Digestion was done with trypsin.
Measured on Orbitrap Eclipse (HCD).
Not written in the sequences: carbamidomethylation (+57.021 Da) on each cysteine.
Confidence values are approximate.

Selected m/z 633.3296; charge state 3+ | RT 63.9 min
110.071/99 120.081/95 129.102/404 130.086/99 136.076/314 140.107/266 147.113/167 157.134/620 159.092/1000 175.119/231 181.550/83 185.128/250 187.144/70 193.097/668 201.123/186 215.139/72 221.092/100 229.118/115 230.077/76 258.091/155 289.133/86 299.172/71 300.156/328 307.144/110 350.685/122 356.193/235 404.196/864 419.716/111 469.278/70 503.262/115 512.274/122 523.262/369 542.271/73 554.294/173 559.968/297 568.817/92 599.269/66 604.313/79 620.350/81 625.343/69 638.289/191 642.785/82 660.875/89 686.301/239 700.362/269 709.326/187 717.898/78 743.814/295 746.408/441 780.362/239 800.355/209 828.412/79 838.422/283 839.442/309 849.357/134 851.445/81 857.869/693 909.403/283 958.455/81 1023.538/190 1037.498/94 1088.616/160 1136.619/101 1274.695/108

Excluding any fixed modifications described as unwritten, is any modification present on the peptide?
The answer is yes: propionylation on K6.

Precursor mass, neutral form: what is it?
From (m/z − 1.00728) × 3 we get 1896.967 Da.

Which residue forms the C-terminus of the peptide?
K = lysine.

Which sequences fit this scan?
{"GYWGNK[+56.0262]IGKPHTVPCK": "90%"}

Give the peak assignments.
imm(H) = 110.071, y1-H2O = 129.102, y1-NH3 = 130.086, imm(Y) = 136.076, y1 = 147.113, imm(W) = 159.092, a2 = 193.097, TV internal = 201.123, b2 = 221.092, PC internal = 258.091, y2-H2O = 289.133, NK[+56.0262] internal = 299.172, y2 = 307.144, GNK[+56.0262] internal = 356.193, y3 = 404.196, y7(2+) = 419.716, GNK[+56.0262]I internal = 469.278, y4 = 503.262, y9(2+) = 512.274, WGNK[+56.0262] internal = 542.271, y14(3+) = 559.968, y10(2+) = 568.817, y5 = 604.313, y11(2+) = 660.875, y12(2+) = 717.898, y13(2+) = 746.408, y7 = 838.422, y14(2+) = 839.442, y9 = 1023.538, y10 = 1136.619